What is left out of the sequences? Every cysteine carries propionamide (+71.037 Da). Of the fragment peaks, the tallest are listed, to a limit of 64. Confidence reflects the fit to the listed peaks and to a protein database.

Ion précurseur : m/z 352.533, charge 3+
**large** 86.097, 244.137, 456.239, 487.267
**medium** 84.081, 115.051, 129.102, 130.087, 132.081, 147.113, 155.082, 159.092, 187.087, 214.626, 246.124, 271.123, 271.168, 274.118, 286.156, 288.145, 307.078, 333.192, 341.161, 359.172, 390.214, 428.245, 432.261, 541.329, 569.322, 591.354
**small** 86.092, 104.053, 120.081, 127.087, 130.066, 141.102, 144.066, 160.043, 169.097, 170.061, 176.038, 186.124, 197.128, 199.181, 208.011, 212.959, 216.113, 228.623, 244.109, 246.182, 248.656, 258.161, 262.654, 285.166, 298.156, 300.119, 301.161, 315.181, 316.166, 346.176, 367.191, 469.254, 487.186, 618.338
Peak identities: 86.10 (L/I immonium) | 456.24 (b4) | 487.27 (y4) | 244.14 (y4^2+) | 159.09 (W immonium) | 147.11 (y1) | 428.25 (a4) | 333.19 (y2) | 390.21 (y3) | 541.33 (a5) | 129.10 (y1-H2O) | 569.32 (b5) | 271.12 (b2-NH3) | 341.16 (internal-PGW) | 84.08 (K-NH3 immonium) | 130.09 (y1-NH3) | 155.08 (internal-PG) | 288.15 (b2) | 244.11 (internal-GW) | 127.09 (internal-PG-CO) | 285.17 (b5^2+) | 316.17 (y2-NH3) | 104.05 (M immonium) | 141.10 (internal-PA-CO) | 469.25 (y4-H2O) | 216.11 (internal-GW-CO) | 169.10 (internal-PA) | 228.62 (b4^2+) | 315.18 (y2-H2O) | 367.19 (b3-H2O)
ID: MRPALPGWK
Conf.: high, 99%
Mods: none
Chemical formula: C49H78N14O10S
Calculated monoisotopic mass: 1054.5746 Da
From protein: Phosphoenolpyruvate carboxykinase [GTP], mitochondrial (PCK2, F1MDS3)
Species: Bos taurus
Precursor neutral mass: 1054.577 Da
Cleavage: one end was not made by the enzyme
Order not shown by the fragments: M1-R2, P3-A4

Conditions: Taxonomy: Bos taurus. The digesting enzyme was trypsin. Instrument of acquisition: Q Exactive HF.